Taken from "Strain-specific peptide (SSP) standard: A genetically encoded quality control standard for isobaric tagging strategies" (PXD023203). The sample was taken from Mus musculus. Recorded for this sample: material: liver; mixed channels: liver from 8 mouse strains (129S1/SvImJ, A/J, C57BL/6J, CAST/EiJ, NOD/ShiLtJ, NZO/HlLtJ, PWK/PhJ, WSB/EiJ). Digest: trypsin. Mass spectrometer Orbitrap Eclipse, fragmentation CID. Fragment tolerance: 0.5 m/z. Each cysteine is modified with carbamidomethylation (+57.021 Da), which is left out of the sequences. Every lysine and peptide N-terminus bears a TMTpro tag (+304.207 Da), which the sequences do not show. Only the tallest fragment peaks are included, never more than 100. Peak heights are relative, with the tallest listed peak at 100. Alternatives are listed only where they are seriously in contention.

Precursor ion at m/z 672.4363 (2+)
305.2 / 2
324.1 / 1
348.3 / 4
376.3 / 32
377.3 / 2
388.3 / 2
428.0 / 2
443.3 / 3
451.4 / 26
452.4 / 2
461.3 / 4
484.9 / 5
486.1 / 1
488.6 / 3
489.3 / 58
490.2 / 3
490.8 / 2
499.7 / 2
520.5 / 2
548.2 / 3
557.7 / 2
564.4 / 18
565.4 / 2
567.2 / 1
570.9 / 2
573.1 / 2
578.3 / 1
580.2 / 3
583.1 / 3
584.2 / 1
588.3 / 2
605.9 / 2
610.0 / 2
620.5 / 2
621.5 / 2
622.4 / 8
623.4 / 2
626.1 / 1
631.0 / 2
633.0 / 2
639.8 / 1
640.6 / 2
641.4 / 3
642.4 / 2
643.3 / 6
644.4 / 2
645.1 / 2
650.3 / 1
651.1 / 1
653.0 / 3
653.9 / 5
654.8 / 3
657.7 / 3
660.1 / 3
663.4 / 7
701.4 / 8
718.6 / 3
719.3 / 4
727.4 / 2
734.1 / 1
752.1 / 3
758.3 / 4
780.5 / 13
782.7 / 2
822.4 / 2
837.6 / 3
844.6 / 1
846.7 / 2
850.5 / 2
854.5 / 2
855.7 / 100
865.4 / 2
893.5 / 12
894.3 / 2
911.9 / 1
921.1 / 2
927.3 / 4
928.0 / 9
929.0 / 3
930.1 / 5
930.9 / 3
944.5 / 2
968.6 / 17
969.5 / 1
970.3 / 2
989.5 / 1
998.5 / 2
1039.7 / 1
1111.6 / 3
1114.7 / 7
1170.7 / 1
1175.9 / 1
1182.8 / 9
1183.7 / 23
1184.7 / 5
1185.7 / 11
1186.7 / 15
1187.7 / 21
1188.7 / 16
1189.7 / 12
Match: ALPGHLK [secure, 99%]
Molecular formula: C50[13C]14H108N12[15N]4O14
Bonds covered: 5 of 6
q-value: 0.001
Residues whose order the peaks leave open: P3-G4
Fragment ions: 348.3 a1, 376.3 b1, 377.3 b1 iso1, 451.4 y1, 452.4 y1 iso1, 461.3 a2, 484.9 y6^2+, 489.3 b2, 490.2 b2 iso1, 564.4 y2, 565.4 y2 iso1, 643.3 b4, 644.4 b4 iso1, 663.4 precursor-H2O^2+, 701.4 y3, 780.5 b5, 855.7 y5, 893.5 b6, 894.3 b6 iso1, 968.6 y6, 969.5 y6 iso1